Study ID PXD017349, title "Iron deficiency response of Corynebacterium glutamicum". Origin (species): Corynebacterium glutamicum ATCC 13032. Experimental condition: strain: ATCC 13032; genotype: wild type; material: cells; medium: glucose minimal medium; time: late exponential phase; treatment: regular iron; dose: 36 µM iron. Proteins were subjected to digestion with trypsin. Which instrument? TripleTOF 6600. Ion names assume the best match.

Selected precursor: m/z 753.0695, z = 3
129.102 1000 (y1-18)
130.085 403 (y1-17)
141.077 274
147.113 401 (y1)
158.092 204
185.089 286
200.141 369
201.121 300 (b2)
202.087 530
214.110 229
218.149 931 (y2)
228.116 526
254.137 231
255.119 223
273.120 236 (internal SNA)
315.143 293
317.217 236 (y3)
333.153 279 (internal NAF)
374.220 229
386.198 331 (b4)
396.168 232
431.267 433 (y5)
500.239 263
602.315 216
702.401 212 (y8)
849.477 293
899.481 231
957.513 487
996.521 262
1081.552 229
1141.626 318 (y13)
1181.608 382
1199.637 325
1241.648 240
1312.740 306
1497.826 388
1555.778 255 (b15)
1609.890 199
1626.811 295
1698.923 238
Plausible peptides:
#1 LSNAENAFIRPSPSAGTLGGVAK (confidence 0.90)
Modifications: none | Calculated mass: 2256.1862 Da | Precursor mass error: +0.2 ppm | Intensity explained: 40% | Backbone bonds with an ion: 8 of 22 | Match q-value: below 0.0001 | Organism: Corynebacterium glutamicum | Order not shown by the fragments: L1-S2, N3-A4, E5-R10, P11-A15, G16-L18